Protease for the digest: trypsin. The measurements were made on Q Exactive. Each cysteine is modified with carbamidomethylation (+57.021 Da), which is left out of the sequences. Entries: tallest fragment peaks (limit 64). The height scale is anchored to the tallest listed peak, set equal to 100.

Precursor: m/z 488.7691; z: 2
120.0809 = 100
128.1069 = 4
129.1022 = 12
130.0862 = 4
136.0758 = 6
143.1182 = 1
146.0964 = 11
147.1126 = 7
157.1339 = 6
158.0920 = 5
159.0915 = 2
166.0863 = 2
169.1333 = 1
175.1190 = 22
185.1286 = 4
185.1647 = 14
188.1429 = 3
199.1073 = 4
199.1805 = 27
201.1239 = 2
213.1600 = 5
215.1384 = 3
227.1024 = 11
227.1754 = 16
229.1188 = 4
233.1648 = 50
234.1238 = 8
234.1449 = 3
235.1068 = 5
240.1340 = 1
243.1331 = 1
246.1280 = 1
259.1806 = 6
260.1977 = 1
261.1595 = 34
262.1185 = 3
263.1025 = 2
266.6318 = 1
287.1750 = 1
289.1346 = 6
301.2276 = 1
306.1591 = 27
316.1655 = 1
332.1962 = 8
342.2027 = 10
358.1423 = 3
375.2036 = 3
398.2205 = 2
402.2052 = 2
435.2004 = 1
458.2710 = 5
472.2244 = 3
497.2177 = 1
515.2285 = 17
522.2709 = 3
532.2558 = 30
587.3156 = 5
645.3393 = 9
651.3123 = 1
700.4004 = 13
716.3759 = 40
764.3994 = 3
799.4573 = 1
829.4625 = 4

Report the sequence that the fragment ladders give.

Given a precursor m/z of 488.7691 and a charge of 2+, the neutral mass equals 975.524 Da.

y series, C-terminal end first, starting from the mass of water plus a proton (19.018):
y1 175.1190: +156.1012 = R
y2 306.1591: +131.0401 = M
y3 435.2004: +129.0413 = E
y4 532.2558: +97.0554 = P
y5 645.3393: +113.0835 = L/I
y6 716.3759: +71.0366 = A
y7 829.4625: +113.0866 = L/I
MH+ exceeds the last y ion by 147.07, corresponding to F

The b-ion series, read from the N-terminus, with a start of 1.007 (one proton):
b2 261.1595: +260.1522 = a gap that fits F + L/I (order open)
b3 332.1962: +71.0367 = A

Match: FLALPEMR, calculated mass 975.521 Da. These steps cannot tell L from I.

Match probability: 0.99
Assigned peaks: 175.1190 is y1 | 306.1591 is y2 | 435.2004 is y3 | 532.2558 is y4 | 266.6318 is y4^2+ | 645.3393 is y5 | 716.3759 is y6 | 829.4625 is y7 | 261.1595 is b2 | 332.1962 is b3 | 158.0920 is y1-17 | 289.1346 is y2-17 | 515.2285 is y4-17 | 233.1648 is a2 | 157.1339 is int. LA-28 | 185.1286 is int. LA | 199.1073 is int. PE-28 | 227.1024 is int. PE | 358.1423 is int. PEM | 120.0809 is Imm-F